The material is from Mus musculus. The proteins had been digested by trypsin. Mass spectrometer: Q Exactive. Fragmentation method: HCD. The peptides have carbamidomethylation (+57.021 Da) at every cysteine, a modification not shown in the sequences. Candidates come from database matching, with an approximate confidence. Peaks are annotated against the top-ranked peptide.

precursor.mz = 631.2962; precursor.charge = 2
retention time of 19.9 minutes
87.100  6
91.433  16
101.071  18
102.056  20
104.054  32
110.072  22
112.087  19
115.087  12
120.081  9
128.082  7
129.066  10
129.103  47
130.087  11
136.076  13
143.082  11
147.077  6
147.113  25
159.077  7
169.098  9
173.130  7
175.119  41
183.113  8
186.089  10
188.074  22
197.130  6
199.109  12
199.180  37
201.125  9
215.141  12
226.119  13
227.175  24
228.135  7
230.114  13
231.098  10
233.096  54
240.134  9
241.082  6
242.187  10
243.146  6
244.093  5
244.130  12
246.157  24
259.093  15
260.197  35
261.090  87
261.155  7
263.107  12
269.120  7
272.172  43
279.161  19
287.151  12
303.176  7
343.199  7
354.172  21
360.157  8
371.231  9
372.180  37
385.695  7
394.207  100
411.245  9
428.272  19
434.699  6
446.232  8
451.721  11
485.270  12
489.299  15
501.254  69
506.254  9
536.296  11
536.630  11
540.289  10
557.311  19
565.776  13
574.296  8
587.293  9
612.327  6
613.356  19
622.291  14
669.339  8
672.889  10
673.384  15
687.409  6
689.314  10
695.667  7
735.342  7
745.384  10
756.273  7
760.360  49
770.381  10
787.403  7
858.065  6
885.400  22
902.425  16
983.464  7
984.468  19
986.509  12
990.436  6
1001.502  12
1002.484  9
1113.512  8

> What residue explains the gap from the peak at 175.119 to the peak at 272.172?
Gap 97.053: proline (P), residue mass 97.053.

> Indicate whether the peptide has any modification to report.
No reportable modification.

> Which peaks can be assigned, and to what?
175.119: y1, 272.172: y2, 428.272: y3, 557.311: y4, 787.403: y6, 394.207: y6++, 902.425: y7, 451.721: y7++, 1001.502: y8, 501.254: y8++, 565.776: y9++, 261.090: b2, 360.157: b3, 411.245: y3-NH3, 540.289: y4-NH3, 669.339: y5-NH3, 770.381: y6-NH3, 385.695: y6-NH3++, 885.400: y7-NH3, 984.468: y8-NH3, 1113.512: y9-NH3, 233.096: a2, 622.291: prec-H2O++, 102.056: imm(E), 104.054: imm(M), 112.087: imm(R-NH3)

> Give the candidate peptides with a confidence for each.
* MEVDTEERPR: very strong, 99%

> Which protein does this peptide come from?
Nucleolar protein 16 (Nop16, Q9CPT5), residues 76 to 85.

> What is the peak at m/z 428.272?
That peak, m/z 428.272, is y3: the last 3 residues (RPR), charge 1+.